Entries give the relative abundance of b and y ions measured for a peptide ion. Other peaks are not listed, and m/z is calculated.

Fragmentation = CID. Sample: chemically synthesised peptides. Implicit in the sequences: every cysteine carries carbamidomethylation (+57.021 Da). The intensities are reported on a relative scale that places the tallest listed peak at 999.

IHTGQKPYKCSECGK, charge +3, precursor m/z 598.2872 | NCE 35
205.113(5) <b4++>,
251.150(176) <b2>,
269.143(2) <b5++>,
333.190(3) <b6++>,
352.198(28) <b3>,
364.165(21) <y3>,
370.639(4) <y6++>,
381.716(2) <b7++>,
409.219(4) <b4>,
463.248(2) <b8++>,
493.208(3) <y4>,
527.296(12) <b9++>,
537.278(8) <b5>,
564.744(54) <y9++>,
580.240(42) <y5>,
607.311(5) <b10++>,
628.792(29) <y10++>,
650.827(2) <b11++>,
665.373(6) <b6>,
715.348(10) <b12++>,
721.332(169) <y12++>,
740.270(45) <y6>,
771.856(999) <y13++>,
795.364(11) <b13++>,
823.874(32) <b14++>,
868.365(8) <y7>,
925.489(2) <b8>,
1031.428(2) <y8>,
1053.584(2) <b9>,
1128.481(22) <y9>,
1256.576(3) <y10>

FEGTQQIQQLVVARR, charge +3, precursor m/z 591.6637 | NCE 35
166.114(1) <y2++>,
175.119(12) <y1>,
201.632(5) <y3++>,
251.166(22) <y4++>,
277.118(999) <b2>,
300.701(14) <y5++>,
331.220(5) <y2>,
334.140(106) <b3>,
357.243(18) <y6++>,
402.257(13) <y3>,
435.187(101) <b4>,
501.326(37) <y4>,
563.246(69) <b5>,
600.394(16) <y5>,
691.305(32) <b6>,
713.478(10) <y6>,
799.936(29) <b14++>,
804.389(479) <b7>,
813.458(724) <y14++>,
841.537(4) <y7>,
932.447(7) <b8>,
969.595(5) <y8>,
1060.506(7) <b9>,
1173.590(4) <b10>,
1210.738(1) <y10>,
1272.658(4) <b11>,
1371.727(1) <b12>,
1442.764(1) <b13>

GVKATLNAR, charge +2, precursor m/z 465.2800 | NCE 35
157.097(32) <b2>,
175.119(120) <y1>,
229.142(19) <b5++>,
237.145(4) <y4++>,
246.156(157) <y2>,
285.192(44) <b3>,
323.188(4) <y6++>,
356.229(299) <b4>,
360.199(63) <y3>,
378.224(190) <b8++>,
387.235(999) <y7++>,
436.769(51) <y8++>,
473.283(118) <y4>,
570.361(48) <b6>,
574.331(446) <y5>,
645.368(691) <y6>,
684.404(19) <b7>,
755.441(41) <b8>,
773.463(88) <y7>

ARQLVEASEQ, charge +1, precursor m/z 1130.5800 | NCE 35
356.204(13) <b3>,
363.151(3) <y3>,
434.188(9) <y4>,
469.288(31) <b4>,
563.231(20) <y5>,
568.357(56) <b5>,
662.299(30) <y6>,
697.399(536) <b6>,
768.436(71) <b7>,
775.383(12) <y7>,
855.468(98) <b8>,
903.442(18) <y8>,
984.511(999) <b9>,
1059.543(22) <y9>

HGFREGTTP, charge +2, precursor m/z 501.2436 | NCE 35
195.088(68) <b2>,
217.118(45) <y2>,
249.632(2) <b4++>,
314.154(8) <b5++>,
318.166(1) <y3>,
330.669(1) <y6++>,
342.156(26) <b3>,
375.187(7) <y4>,
393.188(57) <b7++>,
404.203(8) <y7++>,
443.712(999) <b8++>,
627.300(21) <b5>,
660.331(52) <y6>,
684.321(9) <b6>,
785.369(38) <b7>,
807.400(113) <y7>,
864.421(233) <y8>,
886.417(93) <b8>

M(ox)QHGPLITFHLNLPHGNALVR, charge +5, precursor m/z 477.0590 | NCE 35
175.119(9) <y1>,
194.139(2) <y3++>,
207.084(8) <b3++>,
229.658(5) <y4++>,
235.594(9) <b4++>,
256.149(1) <y7+++>,
274.187(37) <y2>,
276.101(12) <b2>,
284.121(7) <b5++>,
286.679(9) <y5++>,
288.500(3) <y8+++>,
315.190(11) <y6++>,
326.194(1) <y9+++>,
340.663(35) <b6++>,
364.209(10) <y10+++>,
383.720(57) <y7++>,
387.271(27) <y3>,
393.531(51) <b10+++>,
397.205(29) <b7++>,
401.903(34) <y11+++>,
413.160(29) <b3>,
431.225(18) <b11+++>,
432.246(69) <y8++>,
447.590(189) <y12+++>,
447.729(189) <b8++>,
458.309(27) <y4>,
469.240(5) <b12+++>,
470.182(151) <b4>,
488.788(33) <y9++>,
496.613(129) <y13+++>,
506.934(7) <b13+++>,
521.263(4) <b9++>,
530.295(999) <y14+++>,
539.285(7) <b14+++>,
545.809(92) <y10++>,
567.234(10) <b5>,
572.352(28) <y5>,
584.972(12) <b15+++>,
589.792(37) <b10++>,
602.352(146) <y11++>,
603.979(5) <b16+++>,
605.684(179) <y16+++>,
629.373(138) <y6>,
638.035(80) <y17+++>,
641.993(23) <b17+++>,
646.334(8) <b11++>,
657.043(33) <y18+++>,
665.672(39) <b18+++>,
670.881(56) <y12++>,
680.318(48) <b6>,
702.729(4) <y19+++>,
703.356(23) <b12++>,
703.367(23) <b19+++>,
736.390(3) <b20+++>,
744.415(19) <y13++>,
745.415(9) <y20+++>,
759.898(26) <b13++>,
766.432(5) <y7>,
793.403(6) <b7>,
794.939(9) <y14++>,
808.424(8) <b14++>,
851.481(4) <y15++>,
863.485(11) <y8>,
894.450(3) <b8>,
905.464(1) <b16++>,
976.569(1) <y9>,
1041.519(3) <b9>,
1090.612(1) <y10>,
1203.696(1) <y11>

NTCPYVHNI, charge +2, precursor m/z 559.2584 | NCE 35
216.098(102) <b2>,
246.145(48) <y2>,
323.171(21) <y5++>,
376.129(206) <b3>,
383.204(151) <y3>,
451.713(239) <y7++>,
473.181(11) <b4>,
482.272(130) <y4>,
493.711(999) <b8++>,
502.237(785) <y8++>,
645.336(36) <y5>,
735.313(33) <b6>,
742.388(541) <y6>,
872.372(89) <b7>,
902.419(284) <y7>,
986.415(76) <b8>,
1003.467(72) <y8>

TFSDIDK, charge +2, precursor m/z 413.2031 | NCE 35
147.113(6) <y1>,
249.123(304) <b2>,
262.140(8) <y2>,
336.155(9) <b3>,
362.679(13) <y6++>,
375.224(24) <y3>,
451.182(13) <b4>,
490.251(25) <y4>,
564.266(3) <b5>,
577.283(999) <y5>,
679.293(9) <b6>,
724.351(32) <y6>

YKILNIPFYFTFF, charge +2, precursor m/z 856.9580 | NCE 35
292.166(32) <b2>,
313.155(119) <y2>,
373.234(26) <b6++>,
405.250(28) <b3>,
414.202(52) <y3>,
495.295(6) <b8++>,
518.334(70) <b4>,
561.271(115) <y4>,
632.377(99) <b5>,
650.360(38) <b10++>,
700.884(95) <b11++>,
724.334(80) <y5>,
745.461(999) <b6>,
774.419(188) <b12++>,
775.426(82) <y12++>,
842.513(71) <b7>,
871.403(13) <y6>,
968.455(921) <y7>,
989.582(91) <b8>,
1081.539(134) <y8>,
1152.645(143) <b9>,
1195.582(54) <y9>,
1299.714(114) <b10>,
1308.666(30) <y10>,
1400.761(228) <b11>,
1421.750(68) <y11>,
1549.845(4) <y12>

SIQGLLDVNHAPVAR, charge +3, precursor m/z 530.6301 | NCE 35
173.116(198) <y3++>,
175.119(2) <y1>,
201.123(141) <b2>,
246.156(4) <y2>,
257.161(1) <y5++>,
325.690(8) <y6++>,
329.182(109) <b3>,
345.224(1) <y3>,
382.712(14) <y7++>,
386.203(20) <b4>,
432.246(54) <y8++>,
442.277(25) <y4>,
489.759(140) <y9++>,
499.287(63) <b5>,
513.314(15) <y5>,
539.288(3) <b10++>,
546.301(258) <y10++>,
574.807(18) <b11++>,
602.844(84) <y11++>,
612.372(28) <b6>,
623.333(4) <b12++>,
631.354(999) <y12++>,
650.373(1) <y6>,
672.867(8) <b13++>,
695.383(909) <y13++>,
727.398(10) <b7>,
764.416(1) <y7>,
826.467(5) <b8>,
863.485(1) <y8>,
940.510(1) <b9>

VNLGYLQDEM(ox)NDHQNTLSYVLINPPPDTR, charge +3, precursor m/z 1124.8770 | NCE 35
391.194(6) <y3>,
398.701(3) <y7++>,
488.246(20) <y4>,
511.785(6) <y9++>,
547.287(16) <b5>,
561.319(10) <y10++>,
585.299(66) <y5>,
660.372(8) <b6>,
682.352(819) <y6>,
686.367(9) <y12++>,
773.336(11) <b13++>,
788.430(17) <b7>,
793.433(4) <y14++>,
796.395(451) <y7>,
837.365(20) <b14++>,
850.454(3) <y15++>,
894.386(39) <b15++>,
903.457(30) <b8>,
909.479(141) <y8>,
914.484(6) <y16++>,
944.910(13) <b16++>,
983.013(28) <y17++>,
1001.452(47) <b17++>,
1022.563(165) <y9>,
1032.500(28) <b9>,
1040.526(35) <y18++>,
1097.548(45) <y19++>,
1176.034(225) <b20++>,
1179.535(20) <b10>,
1232.576(256) <b21++>,
1284.695(37) <y11>,
1289.118(540) <b22++>,
1293.100(34) <y22++>,
1293.578(19) <b11>,
1346.140(999) <b23++>,
1357.130(36) <y23++>,
1371.727(39) <y12>,
1394.666(82) <b24++>,
1408.605(62) <b12>,
1413.672(49) <y24++>,
1484.811(14) <y13>,
1491.719(7) <b26++>,
1523.714(32) <y26++>,
1545.664(15) <b13>,
1549.232(24) <b27++>,
1585.858(9) <y14>,
1599.756(11) <b28++>,
1673.722(6) <b14>,
1699.901(11) <y15>,
1787.765(5) <b15>,
1827.960(6) <y16>,
1888.813(8) <b16>,
1965.019(2) <y17>